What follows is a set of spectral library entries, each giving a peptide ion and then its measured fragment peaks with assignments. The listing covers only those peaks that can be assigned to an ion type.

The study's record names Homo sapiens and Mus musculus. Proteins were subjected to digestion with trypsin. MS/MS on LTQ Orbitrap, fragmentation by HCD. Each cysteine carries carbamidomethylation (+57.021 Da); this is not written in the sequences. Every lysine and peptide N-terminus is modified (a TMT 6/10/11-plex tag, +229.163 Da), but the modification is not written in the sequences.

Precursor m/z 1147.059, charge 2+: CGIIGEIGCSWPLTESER
158.092;93 (y1-NH3) / 159.091;202 (imm. W) / 175.119;462 (y1) / 183.149;151 (int PL-CO) / 211.144;140 (int PL) / 217.081;74 (int ES) / 218.059;52 (int GC) / 230.170;674 (whole tag)
231.097;47 (int TE) / 294.181;92 (int PLT-H2O) / 300.155;61 (int IGE) / 304.161;63 (y2) / 312.191;117 (int PLT) / 331.143;46 (int IGC) / 362.205;407 (a1) / 374.167;69 (y3-NH3)
390.200;536 (b1) / 391.193;285 (y3) / 419.227;147 (a2) / 441.234;106 (int PLTE) / 447.222;999 (b2) / 520.235;93 (y4) / 532.311;851 (a3) / 560.305;980 (b3)
621.283;113 (y5) / 645.394;89 (a4) / 673.389;359 (b4) / 730.410;232 (b5) / 814.392;142 (y7-NH3) / 831.418;307 (y7) / 831.464;108 (a6) / 859.452;580 (b6)
972.536;144 (b7) / 1017.498;82 (y8) / 1018.499;104 (y8 isotope) / 1029.558;96 (b8) / 1104.529;75 (y9) / 1161.593;79 (a9) / 1189.588;90 (b9) / 1190.590;94 (b9 isotope)
1248.626;51 (a10) / 1249.625;58 (a10 isotope) / 1258.607;54 (b10-H2O) / 1259.609;58 (b10-H2O isotope) / 1276.617;79 (b10) / 1277.619;96 (b10 isotope) / 1321.580;141 (y11) / 1322.582;215 (y11 isotope)
1434.673;126 (y12) / 1435.674;210 (y12 isotope) / 1620.725;125 (y14) / 1733.810;72 (y15)
Est. probability: 99%

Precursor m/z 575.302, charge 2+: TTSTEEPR
112.087;37 (imm. R-NH3) / 158.092;110 (y1-NH3) / 175.119;397 (y1) / 230.170;301 (whole tag) / 254.161;40 (y2-H2O) / 255.145;319 (y2-NH3) / 272.171;999 (y2) / 303.223;54 (a1)
331.218;88 (b1) / 401.214;42 (y3) / 432.266;60 (b2) / 501.287;22 (b3-H2O) / 519.298;82 (b3) / 592.350;54 (a4) / 602.335;65 (b4-H2O) / 620.345;130 (b4)
718.335;37 (y6) / 721.392;141 (a5) / 731.378;46 (b5-H2O) / 749.387;356 (b5) / 819.384;57 (y7) / 850.435;142 (a6) / 860.422;24 (b6-H2O) / 878.430;253 (b6)
Est. probability: 99%